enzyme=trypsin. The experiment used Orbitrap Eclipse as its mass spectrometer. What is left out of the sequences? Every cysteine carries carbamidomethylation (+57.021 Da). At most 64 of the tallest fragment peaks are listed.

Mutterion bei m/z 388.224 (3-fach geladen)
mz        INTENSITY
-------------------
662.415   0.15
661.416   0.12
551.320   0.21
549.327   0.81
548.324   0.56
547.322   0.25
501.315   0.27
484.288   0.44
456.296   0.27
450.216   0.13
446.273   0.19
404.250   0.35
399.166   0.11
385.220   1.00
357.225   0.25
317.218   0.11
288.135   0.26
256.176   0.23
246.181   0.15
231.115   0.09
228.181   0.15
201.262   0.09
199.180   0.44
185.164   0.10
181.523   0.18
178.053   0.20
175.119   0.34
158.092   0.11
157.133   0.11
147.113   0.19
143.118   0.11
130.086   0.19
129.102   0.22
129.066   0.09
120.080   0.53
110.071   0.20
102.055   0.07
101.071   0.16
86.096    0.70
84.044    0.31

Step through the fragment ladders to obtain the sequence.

The precursor, m/z 388.224 with charge state 3+, has neutral mass 1161.650 Da.

y ladder from the C-terminus, baseline water + proton = 19.018:
y1 147.113: +128.095 = K
y2 246.181: +99.068 = V
y3 317.218: +71.037 = A
y4 404.250: +87.032 = S
y5 551.320: +147.070 = F
From the last y ion to the whole peptide (MH+): 611.34 = a stretch that the mass alone does not identify

Stepping through the b ions from the N-terminus, beginning from a proton (1.007):
b2 256.176: +255.169 = a gap that could be R + V
b3 385.220: +129.044 = E
b4 484.288: +99.068 = V

Between the cleavages of b 484.288 and y 551.320, by the precursor mass: 128.06 = Q

From these steps alone: {255.169}EVQFSAVK.

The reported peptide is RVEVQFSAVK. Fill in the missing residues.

RV accounts for the 255.169 gap (calc. 255.170).
Its calculated mass is 1161.651 Da, and the precursor gives 1161.650.

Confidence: 99%
What each peak is: [(84.044, "imm. E-H2O"), (101.071, "imm. Q"), (102.055, "imm. E"), (120.080, "b2-NH3++"), (129.102, "y1-H2O"), (130.086, "y1-NH3"), (147.113, "y1"), (228.181, "a2"), (246.181, "y2"), (256.176, "b2"), (317.218, "y3"), (357.225, "a3"), (385.220, "b3"), (404.250, "y4"), (456.296, "a4"), (484.288, "b4"), (551.320, "y5")]